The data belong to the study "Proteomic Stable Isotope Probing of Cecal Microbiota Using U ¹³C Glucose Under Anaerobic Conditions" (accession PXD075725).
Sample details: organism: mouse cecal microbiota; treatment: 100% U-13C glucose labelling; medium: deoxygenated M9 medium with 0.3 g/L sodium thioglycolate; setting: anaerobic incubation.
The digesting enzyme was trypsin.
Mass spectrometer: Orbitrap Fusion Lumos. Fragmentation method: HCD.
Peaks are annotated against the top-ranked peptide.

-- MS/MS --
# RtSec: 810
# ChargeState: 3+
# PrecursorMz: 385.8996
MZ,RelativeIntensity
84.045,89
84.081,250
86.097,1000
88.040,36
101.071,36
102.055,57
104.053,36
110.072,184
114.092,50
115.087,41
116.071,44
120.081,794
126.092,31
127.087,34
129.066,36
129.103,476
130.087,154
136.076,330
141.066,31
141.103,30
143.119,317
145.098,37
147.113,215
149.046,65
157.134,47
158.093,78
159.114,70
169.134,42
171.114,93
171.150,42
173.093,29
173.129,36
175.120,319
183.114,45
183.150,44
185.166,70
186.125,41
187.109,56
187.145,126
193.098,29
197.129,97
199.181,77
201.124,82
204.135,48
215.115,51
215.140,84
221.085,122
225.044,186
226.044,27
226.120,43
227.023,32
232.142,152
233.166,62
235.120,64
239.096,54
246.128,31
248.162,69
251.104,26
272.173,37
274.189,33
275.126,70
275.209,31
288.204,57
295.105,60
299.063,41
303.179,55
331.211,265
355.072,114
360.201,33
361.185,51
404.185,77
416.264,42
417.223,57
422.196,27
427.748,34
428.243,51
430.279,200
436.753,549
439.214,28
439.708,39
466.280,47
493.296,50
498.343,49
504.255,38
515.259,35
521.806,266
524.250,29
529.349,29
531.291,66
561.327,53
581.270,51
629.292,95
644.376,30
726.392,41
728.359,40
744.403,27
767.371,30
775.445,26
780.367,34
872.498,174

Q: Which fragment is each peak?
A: 147.113 y1 +K; 248.162 y2 +T; 775.445 y7; 872.498 y8 +P; 436.753 y8(2+); 493.296 y9(2+) +L; 521.806 y10(2+) +G; 171.114 b2 +IG; 129.103 y1-18; 130.087 y1-17; 116.071 y2-17(2+); 427.748 y8-18(2+); 428.243 y8-17(2+); 143.119 a2; 84.045 imm(Q-17); 84.081 imm(K-17); 86.097 imm(L/I); 101.071 imm(Q)

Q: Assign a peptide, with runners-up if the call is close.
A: IGLPVRGQSTK
Conf.: firm, 99%

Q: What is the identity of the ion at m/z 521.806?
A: The ion y10(2+) accounts for m/z 521.806: the last 10 residues (GLPVRGQSTK), charge 2+.

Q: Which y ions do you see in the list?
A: y1, y2, y7, y8, y9 and y10.

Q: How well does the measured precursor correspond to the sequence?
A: -0.2 ppm, based on a calculated m/z of 385.8997.